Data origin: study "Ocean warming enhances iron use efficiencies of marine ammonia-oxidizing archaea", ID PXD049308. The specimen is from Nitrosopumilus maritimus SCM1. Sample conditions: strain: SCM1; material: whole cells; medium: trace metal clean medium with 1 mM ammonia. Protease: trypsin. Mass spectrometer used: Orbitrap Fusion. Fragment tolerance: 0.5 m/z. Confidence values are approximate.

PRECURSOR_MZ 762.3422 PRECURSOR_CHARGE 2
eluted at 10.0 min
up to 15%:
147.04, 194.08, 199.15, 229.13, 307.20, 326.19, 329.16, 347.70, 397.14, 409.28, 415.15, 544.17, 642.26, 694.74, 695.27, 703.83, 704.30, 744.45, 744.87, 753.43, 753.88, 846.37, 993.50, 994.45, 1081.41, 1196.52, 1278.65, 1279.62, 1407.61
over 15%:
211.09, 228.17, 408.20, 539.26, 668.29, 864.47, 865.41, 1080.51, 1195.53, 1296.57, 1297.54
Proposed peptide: VQTDSEPVEMTC(cam)K 99%
PTMs: carbamidomethylation on C12
Theoretical neutral mass: 1522.6643 Da
Intensity explained: 86%
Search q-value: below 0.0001
Protein's organism: Nitrosopumilus maritimus
Measured neutral mass: 1522.670 Da
Stretches of unproven order: V1-Q2, P7-V8
Assigned peaks: 147.04 -> y1 | 307.20 -> y2 | 408.20 -> y3 | 539.26 -> y4 | 668.29 -> y5 | 864.47 -> y7 | 993.50 -> y8 | 1080.51 -> y9 | 1195.53 -> y10 | 1296.57 -> y11 | 228.17 -> b2 | 329.16 -> b3 | 846.37 -> y7-H2O | 1278.65 -> y11-H2O | 1407.61 -> y12-NH3 | 703.83 -> y12-H2O^2+ | 211.09 -> b2-NH3 | 642.26 -> b6-H2O | 753.43 -> precursor-H2O^2+ | 409.28 -> y3 isotope | 865.41 -> y7 isotope | 994.45 -> y8 isotope | 1081.41 -> y9 isotope | 1196.52 -> y10 isotope | 1297.54 -> y11 isotope